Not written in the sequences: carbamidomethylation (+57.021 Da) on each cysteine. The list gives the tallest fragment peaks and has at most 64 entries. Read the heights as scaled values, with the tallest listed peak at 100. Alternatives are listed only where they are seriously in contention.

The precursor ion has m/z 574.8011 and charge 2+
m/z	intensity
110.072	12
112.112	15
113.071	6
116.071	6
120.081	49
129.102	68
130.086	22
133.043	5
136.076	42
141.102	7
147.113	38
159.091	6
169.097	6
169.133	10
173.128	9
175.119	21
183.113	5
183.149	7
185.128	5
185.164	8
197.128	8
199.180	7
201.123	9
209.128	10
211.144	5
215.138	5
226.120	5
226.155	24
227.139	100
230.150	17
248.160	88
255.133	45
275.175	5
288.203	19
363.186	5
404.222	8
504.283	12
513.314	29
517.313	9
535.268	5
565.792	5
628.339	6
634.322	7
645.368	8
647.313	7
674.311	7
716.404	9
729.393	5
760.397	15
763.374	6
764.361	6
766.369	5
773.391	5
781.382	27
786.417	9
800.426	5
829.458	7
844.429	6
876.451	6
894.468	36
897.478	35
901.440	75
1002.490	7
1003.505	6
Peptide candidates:
  [Delta:H(2)C(2)]-DLLFRDDTK, 85%
Precursor error: +0.3 ppm; Matched intensity: 59%; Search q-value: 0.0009; Source protein: Serotransferrin (TF, Q29443); Residues: 654-662; Neutral mass: 1147.588 Da
Fragment ions: {"120.08": "imm. F", "129.10": "y1-H2O", "130.09": "y1-NH3", "147.11": "y1", "227.14": "a2", "230.15": "y2-H2O", "248.16": "y2", "255.13": "b2", "363.19": "y3", "504.28": "y8^2", "565.79": "prec-H2O^2", "634.32": "y5", "763.37": "y6-H2O", "764.36": "y6-NH3", "781.38": "y6", "786.42": "b6", "876.45": "y7-H2O", "894.47": "y7", "901.44": "b7", "1002.49": "b8"}

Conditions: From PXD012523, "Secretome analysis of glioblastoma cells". The origin of the sample is Homo sapiens. Sample details: strain: LN308 glioblastoma cell line; material: conditioned medium (secretome); medium: serum-free DMEM; extract: ethanol-precipitated proteins, tryptic digest. Protease used: trypsin. Instrument used: Q Exactive. Fragmentation used: HCD.